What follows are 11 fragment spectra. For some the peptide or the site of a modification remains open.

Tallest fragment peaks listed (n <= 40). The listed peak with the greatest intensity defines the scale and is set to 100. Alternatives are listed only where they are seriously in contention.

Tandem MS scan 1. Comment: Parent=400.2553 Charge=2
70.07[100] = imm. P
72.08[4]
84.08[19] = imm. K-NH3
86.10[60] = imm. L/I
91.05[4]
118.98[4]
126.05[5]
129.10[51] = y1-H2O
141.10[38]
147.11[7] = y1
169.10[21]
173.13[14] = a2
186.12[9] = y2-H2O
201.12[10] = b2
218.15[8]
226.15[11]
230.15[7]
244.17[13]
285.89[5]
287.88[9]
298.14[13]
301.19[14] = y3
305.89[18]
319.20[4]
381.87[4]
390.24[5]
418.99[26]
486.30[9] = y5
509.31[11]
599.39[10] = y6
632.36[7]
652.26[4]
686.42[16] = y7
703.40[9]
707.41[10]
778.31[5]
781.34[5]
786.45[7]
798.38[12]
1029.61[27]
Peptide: ISIGKPGK
Assignment confidence: very likely, 85%
Other contenders: something else - long shot, 15%
Protein's organism: Nitrososphaera viennensis; Peptide ends: one end was not made by the enzyme

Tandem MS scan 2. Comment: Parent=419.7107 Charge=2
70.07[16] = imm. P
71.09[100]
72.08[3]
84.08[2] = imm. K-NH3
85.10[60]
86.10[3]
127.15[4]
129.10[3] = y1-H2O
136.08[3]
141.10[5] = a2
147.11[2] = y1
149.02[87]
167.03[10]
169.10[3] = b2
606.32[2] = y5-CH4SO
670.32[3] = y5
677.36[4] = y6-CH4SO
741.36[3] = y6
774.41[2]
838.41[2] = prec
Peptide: PAFQM[Oxidation]TK
Assignment confidence: likely, 70%
Other contenders: something else - long shot, 30%

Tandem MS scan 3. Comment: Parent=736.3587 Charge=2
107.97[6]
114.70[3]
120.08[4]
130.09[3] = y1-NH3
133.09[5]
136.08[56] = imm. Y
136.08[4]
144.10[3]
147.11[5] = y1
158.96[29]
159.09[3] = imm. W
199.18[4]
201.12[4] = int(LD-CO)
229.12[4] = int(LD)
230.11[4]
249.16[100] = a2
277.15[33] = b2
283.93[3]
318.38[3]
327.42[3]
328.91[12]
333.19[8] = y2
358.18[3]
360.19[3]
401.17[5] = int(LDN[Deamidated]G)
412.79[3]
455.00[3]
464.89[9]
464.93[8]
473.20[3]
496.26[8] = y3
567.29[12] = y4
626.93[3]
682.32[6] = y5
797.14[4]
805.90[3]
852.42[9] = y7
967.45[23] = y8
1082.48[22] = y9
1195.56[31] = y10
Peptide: YILDN[Deamidated]GLDAYWK
Assignment confidence: near certain, 99%
Protein's organism: Nitrososphaera viennensis

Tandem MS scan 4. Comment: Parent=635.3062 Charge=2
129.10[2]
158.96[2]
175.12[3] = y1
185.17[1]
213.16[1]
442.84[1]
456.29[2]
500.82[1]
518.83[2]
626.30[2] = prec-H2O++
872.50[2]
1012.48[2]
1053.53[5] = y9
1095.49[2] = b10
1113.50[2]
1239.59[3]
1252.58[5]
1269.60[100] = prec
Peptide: SENSVESLLNR + a sodium ion in place of a proton (+21.982 Da) (site open)
Assignment confidence: long shot, 30%
Other contenders: something else - likely, 70%

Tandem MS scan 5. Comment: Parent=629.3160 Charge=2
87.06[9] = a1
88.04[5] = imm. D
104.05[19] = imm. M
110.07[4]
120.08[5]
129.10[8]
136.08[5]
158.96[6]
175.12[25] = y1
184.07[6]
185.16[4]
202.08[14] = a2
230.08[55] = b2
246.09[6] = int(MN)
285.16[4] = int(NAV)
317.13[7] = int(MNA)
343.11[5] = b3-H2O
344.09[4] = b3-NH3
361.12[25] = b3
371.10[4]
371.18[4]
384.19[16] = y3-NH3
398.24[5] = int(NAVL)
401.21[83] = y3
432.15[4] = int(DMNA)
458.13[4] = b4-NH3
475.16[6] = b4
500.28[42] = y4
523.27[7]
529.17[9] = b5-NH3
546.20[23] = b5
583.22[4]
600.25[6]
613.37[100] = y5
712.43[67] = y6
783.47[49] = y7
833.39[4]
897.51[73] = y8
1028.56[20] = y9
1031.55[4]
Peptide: NDMNAVLVPER
Assignment confidence: near certain, 99%
Protein's organism: Nitrososphaera viennensis; Peptide ends: one end was not made by the enzyme

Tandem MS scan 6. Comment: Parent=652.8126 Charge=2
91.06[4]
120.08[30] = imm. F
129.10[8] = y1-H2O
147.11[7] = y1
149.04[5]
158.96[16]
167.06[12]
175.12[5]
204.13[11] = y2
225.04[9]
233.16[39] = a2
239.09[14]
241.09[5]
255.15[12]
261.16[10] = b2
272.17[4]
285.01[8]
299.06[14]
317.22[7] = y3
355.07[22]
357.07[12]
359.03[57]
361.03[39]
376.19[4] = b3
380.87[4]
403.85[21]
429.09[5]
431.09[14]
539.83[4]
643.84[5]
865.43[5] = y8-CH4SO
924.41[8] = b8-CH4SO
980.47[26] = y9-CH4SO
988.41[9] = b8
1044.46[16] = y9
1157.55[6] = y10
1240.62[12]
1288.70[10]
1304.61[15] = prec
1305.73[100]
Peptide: FIDTNIM[Oxidation]DIGK with a sodium ion in place of a proton (+21.982 Da) (unlocalised)
Assignment confidence: likely, 75%
Other contenders: something else - long shot, 25%

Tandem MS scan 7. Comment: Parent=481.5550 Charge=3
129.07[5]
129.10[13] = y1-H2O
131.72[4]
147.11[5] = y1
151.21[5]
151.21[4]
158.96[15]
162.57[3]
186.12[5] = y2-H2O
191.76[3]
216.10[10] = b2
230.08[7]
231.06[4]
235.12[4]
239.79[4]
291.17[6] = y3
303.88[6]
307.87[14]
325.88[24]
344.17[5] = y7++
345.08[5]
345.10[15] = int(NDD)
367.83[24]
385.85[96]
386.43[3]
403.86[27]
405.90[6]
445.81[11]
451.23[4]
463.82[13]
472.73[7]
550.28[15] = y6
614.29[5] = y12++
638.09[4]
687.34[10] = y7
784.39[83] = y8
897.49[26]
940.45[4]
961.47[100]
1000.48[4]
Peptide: TNDDNVPHSATSGK
Assignment confidence: very likely, 90%
Protein's organism: Nitrososphaera viennensis; Peptide ends: one end was not made by the enzyme

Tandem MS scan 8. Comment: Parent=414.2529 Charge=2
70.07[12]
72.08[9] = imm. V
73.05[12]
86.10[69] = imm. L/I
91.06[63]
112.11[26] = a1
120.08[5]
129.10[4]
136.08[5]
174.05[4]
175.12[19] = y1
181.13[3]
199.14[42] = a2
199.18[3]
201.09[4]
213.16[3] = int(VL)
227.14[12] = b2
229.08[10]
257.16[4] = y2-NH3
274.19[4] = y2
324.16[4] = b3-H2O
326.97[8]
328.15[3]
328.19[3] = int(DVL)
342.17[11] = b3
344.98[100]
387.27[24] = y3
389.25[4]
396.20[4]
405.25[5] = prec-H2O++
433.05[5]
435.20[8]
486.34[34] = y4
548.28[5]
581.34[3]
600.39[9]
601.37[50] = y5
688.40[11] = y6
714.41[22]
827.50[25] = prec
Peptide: [Delta:H(2)C(2)]-LSDVLVR
Assignment confidence: likely, 80%
Other contenders: something else - long shot, 20%

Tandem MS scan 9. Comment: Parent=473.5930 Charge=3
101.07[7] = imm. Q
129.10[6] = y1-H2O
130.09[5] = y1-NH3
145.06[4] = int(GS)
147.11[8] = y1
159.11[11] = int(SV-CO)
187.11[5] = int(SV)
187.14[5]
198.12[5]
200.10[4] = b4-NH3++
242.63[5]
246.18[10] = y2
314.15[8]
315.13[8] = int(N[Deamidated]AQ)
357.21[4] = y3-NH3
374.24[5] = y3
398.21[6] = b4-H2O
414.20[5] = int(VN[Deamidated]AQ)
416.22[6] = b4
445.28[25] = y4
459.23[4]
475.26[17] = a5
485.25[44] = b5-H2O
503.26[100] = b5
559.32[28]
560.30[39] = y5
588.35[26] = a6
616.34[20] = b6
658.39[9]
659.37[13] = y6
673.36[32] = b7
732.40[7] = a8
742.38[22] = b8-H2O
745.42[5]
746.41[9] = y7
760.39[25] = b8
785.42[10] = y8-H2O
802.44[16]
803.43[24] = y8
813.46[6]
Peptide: RGTTSLGSVN[Deamidated]AQVK
Assignment confidence: very likely, 90%
Protein's organism: Nitrososphaera viennensis

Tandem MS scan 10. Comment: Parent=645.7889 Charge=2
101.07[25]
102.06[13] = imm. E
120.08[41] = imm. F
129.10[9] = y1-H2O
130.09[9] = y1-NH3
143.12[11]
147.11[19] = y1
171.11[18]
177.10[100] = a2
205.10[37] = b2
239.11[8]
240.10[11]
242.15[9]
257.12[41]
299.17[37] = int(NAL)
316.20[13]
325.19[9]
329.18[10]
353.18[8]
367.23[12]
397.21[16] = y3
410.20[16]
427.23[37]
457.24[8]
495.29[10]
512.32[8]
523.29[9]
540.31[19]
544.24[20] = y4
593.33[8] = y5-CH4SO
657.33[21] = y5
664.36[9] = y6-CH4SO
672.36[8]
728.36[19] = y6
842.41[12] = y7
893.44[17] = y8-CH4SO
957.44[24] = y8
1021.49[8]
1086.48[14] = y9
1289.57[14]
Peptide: GFEN[Deamidated]NALM[Oxidation]SYK
Assignment confidence: near certain, 98%
Protein's organism: Nitrososphaera viennensis

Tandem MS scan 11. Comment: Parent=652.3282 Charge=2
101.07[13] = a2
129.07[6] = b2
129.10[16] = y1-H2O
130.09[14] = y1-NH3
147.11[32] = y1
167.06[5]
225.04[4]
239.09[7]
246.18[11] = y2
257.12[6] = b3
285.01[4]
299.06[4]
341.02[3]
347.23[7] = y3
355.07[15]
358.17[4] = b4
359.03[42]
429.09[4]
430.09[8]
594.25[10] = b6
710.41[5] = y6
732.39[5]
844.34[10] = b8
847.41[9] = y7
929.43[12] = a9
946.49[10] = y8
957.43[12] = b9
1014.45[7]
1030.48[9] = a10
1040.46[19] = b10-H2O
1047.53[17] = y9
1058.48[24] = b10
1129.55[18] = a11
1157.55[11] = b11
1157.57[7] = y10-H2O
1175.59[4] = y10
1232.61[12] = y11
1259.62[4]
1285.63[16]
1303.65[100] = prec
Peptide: AGQTVDYSITVK plus a sodium ion in place of a proton (+21.982 Da), site not determined
Assignment confidence: very likely, 90%
Protein's organism: Nitrososphaera viennensis

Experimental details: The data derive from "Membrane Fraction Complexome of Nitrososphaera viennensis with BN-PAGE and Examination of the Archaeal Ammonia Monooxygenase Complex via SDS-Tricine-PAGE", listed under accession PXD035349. Source organism: Nitrososphaera viennensis EN76. The study characterises the membrane protein complexes of the ammonia-oxidizing archaeon Nitrososphaera viennensis to determine the subunit composition of the ammonia monooxygenase (AMO) complex. Membrane proteins from bioreactor-grown cells were separated by blue native PAGE, and gel bands were analysed by proteomics. The main AMO band was further resolved by SDS-Tricine-PAGE, and an AmoC band was digested with trypsin, chymotrypsin or GluC to distinguish AmoC homologs. Proteins were subjected to digestion with trypsin. What were the spectra measured on? Q Exactive HF. Where isotope peaks gave a fragment's charge, it was converted to its singly charged m/z.